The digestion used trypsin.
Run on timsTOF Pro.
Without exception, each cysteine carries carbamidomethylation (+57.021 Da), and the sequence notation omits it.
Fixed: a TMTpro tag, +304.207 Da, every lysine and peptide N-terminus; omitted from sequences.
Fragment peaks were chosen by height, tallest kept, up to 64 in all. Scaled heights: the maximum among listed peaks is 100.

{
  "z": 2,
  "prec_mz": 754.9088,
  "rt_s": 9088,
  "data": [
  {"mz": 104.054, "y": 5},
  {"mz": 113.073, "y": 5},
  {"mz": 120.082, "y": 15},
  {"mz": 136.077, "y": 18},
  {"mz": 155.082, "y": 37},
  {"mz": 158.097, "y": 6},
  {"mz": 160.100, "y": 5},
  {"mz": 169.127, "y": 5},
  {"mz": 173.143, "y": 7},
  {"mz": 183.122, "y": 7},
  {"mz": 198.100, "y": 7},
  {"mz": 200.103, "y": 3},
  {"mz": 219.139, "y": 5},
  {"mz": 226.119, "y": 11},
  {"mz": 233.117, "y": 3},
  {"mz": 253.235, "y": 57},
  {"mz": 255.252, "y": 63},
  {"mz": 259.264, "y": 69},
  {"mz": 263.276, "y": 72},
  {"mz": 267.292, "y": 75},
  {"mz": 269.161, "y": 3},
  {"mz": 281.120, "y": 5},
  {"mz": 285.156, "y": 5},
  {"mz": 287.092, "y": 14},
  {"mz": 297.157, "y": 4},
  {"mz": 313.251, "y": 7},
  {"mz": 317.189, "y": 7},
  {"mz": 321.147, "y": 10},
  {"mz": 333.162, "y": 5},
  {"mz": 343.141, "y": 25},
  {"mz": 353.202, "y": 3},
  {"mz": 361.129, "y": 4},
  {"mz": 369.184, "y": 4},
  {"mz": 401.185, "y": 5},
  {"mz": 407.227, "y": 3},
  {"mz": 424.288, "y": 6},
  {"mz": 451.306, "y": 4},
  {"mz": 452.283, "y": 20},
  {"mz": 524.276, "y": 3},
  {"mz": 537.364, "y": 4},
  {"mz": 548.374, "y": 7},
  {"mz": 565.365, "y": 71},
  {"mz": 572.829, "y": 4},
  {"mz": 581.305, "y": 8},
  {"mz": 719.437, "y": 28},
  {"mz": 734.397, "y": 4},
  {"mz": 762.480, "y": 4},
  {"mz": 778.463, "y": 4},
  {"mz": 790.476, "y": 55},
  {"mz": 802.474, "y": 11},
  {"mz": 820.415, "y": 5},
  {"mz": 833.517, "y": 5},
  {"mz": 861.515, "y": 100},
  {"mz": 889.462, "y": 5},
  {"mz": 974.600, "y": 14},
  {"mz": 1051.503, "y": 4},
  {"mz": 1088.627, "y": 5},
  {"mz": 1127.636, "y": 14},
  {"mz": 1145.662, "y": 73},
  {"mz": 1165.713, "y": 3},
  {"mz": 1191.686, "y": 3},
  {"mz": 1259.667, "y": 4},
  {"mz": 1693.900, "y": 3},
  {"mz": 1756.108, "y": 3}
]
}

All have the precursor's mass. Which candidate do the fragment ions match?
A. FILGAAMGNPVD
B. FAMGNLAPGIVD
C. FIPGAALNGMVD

Option C, FIPGAALNGMVD.

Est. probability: 99%
Fragment matches: immonium M = 104.054, immonium F = 120.082, int(GAA) = 200.103, int(PGA) = 226.119, y2 = 233.117, int(LNG) = 285.156, int(PGAA) = 297.157, a1 = 424.288, b1 = 452.283, a2 = 537.364, b2 = 565.365, b4 = 719.437, a5 = 762.480, b5 = 790.476, a6 = 833.517, b6 = 861.515, b7 = 974.600, b8 = 1088.627, b9 = 1145.662, b10-NH3 = 1259.667